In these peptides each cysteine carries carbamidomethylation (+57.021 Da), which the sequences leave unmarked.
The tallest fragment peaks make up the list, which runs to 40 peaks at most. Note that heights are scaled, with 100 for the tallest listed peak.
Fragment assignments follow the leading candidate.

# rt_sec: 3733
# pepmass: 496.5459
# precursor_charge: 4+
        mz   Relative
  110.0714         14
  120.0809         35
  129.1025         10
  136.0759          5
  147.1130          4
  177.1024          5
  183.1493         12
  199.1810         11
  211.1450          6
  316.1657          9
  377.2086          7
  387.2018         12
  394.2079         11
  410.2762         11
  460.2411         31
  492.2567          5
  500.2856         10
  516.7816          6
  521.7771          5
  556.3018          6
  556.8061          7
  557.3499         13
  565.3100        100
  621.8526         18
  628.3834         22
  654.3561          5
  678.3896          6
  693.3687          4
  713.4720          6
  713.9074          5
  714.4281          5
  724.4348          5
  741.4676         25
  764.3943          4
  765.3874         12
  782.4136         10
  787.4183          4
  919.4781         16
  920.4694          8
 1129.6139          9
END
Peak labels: 147.1130 [y1], 654.3561 [y5], 782.4136 [y6], 919.4781 [y7], 460.2411 [y7^2+], 516.7816 [y8^2+], 1129.6139 [y9], 565.3100 [y9^2+], 377.2086 [y9^3+], 621.8526 [y10^2+], 678.3896 [y11^2+], 713.9074 [y12^2+], 410.2762 [b4], 557.3499 [b5], 628.3834 [b6], 741.4676 [b7], 129.1025 [y1-18], 765.3874 [y6-17], 556.3018 [y9-18^2+], 724.4348 [b7-17], 713.4720 [a7], 183.1493 [internal LP-28], 211.1450 [internal LP], 316.1657 [internal PAF], 387.2018 [internal PAFA], 500.2856 [internal PAFAL], 110.0714 [H immonium], 120.0809 [F immonium], 556.8061 [y9-18^2+ M+1]
Candidate peptides:
1. KLPAFALIPIHQLQHEK: secure
PTMs: none | Chemical formula: C94H151N25O22 | Precursor mass error: +4.0 ppm | Neutral mass: 1982.154 Da | Residues whose order the peaks leave open: K1-A4, L13-E16

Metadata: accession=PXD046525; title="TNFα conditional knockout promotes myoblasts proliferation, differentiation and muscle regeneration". Sample source (organism): Mus musculus. Recorded for this sample: material: primary myoblasts; genotype: floxed control (Tnf flox); time: 2 days differentiation; extract: nuclear protein fraction. The protease used was trypsin. Note that the data were acquired on Orbitrap Exploris 480 with HCD fragmentation.